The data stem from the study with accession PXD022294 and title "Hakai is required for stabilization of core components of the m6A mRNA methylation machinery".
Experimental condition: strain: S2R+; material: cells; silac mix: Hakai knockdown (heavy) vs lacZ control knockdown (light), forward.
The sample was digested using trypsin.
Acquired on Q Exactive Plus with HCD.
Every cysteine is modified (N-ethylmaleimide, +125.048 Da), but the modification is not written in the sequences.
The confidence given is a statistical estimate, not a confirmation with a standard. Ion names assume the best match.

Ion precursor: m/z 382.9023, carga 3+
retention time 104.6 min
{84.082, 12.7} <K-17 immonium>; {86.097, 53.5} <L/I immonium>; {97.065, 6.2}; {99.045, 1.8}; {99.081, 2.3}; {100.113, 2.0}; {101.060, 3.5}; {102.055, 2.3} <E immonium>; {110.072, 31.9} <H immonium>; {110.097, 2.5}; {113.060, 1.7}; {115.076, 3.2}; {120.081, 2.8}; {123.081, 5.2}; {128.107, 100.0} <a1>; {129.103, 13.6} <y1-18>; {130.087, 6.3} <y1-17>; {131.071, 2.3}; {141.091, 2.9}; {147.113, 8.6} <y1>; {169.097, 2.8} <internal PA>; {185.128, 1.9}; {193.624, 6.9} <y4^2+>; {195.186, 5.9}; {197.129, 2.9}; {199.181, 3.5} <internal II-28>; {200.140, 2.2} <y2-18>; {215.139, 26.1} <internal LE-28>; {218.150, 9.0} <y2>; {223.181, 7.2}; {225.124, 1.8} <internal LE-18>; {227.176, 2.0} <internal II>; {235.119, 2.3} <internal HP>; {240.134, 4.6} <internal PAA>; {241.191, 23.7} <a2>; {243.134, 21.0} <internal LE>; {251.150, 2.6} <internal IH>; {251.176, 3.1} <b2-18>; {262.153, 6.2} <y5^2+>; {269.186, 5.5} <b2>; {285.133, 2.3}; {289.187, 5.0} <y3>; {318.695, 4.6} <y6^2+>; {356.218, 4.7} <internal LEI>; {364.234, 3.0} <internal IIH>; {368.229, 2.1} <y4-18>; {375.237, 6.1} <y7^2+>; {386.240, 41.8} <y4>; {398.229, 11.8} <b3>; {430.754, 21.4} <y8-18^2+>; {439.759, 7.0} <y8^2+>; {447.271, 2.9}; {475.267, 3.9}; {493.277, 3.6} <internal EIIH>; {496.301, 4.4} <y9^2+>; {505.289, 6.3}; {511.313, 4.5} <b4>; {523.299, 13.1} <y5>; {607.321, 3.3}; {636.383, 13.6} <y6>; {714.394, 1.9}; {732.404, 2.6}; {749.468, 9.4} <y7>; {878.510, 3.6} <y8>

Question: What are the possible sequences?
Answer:
* (ac)-LLEIIHPAAK - 90%